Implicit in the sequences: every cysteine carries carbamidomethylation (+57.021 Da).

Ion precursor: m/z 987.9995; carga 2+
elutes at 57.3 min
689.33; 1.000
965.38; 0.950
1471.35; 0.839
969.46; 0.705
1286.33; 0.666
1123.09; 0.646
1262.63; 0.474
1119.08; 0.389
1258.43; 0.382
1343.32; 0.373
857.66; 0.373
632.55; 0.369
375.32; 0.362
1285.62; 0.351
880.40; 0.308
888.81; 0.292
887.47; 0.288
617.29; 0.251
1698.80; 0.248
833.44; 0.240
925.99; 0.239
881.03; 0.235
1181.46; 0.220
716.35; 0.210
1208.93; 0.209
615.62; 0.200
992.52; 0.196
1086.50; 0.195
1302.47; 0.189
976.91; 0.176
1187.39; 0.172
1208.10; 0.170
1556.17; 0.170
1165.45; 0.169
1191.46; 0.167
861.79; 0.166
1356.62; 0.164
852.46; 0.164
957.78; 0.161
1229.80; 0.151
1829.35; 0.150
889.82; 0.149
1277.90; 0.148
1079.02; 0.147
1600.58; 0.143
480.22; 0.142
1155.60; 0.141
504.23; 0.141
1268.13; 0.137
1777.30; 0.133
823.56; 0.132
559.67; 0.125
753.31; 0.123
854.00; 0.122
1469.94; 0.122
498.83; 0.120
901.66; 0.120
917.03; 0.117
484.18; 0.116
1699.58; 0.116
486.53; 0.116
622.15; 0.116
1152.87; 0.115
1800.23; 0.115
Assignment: GFDSVIDYLLYGQEVTR (firm, 99%)
Theoretical neutral mass: 1973.9735 Da; Backbone bonds with an ion: 7 of 16; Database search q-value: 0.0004; From protein: Oligopeptidase F (C8U37_11454, A0A2T5IHP8); Protein positions: 249-265; Species: Trichococcus patagoniensis; Neutral mass: 1973.984 Da; Order not shown by the fragments: G1-I6, D7-L9, V15-R17
Annotation: y3 = 375.32, y4 = 504.23, y6 = 689.33, y7 = 852.46, y8 = 965.38, b11 = 1286.33, b12 = 1343.32, y11 = 1356.62, b13 = 1471.35, b14 = 1600.58

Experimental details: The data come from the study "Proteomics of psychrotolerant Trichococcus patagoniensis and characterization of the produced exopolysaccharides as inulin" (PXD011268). This sample is of Trichococcus patagoniensis origin. Proteolysis: trypsin. How were the spectra acquired? On LTQ Orbitrap, using CID. Fragments were measured at unit resolution, so match them within 0.5 m/z.